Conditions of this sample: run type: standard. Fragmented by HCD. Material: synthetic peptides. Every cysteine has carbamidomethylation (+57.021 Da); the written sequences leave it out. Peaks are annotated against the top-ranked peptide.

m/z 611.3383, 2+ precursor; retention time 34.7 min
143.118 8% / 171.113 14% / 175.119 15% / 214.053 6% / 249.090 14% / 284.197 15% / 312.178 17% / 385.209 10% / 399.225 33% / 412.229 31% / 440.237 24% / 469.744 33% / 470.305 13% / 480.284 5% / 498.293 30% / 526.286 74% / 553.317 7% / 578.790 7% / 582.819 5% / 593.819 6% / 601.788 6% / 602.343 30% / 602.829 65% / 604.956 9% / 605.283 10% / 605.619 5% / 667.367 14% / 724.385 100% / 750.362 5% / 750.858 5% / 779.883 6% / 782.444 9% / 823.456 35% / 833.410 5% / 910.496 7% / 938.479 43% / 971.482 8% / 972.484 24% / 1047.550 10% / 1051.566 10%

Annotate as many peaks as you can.
y1 175.119 | y2 312.178 | y3 440.237 | y4 553.317 | y5 667.367 | y6 724.385 | y7 823.456 | y7 2+ 412.229 | y8 938.479 | y8 2+ 469.744 | y9 1051.566 | y9 2+ 526.286 | b2 171.113 | b3 284.197 | b4 399.225 | b5 498.293 | b8 782.444 | b9 910.496 | b10 1047.550 | b5-H2O 480.284 | a2 143.118 | precursor-NH3 2+ 602.829 | internal LDVG 385.209

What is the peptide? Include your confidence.
GLLDVGNIQHR
P(correct): 99%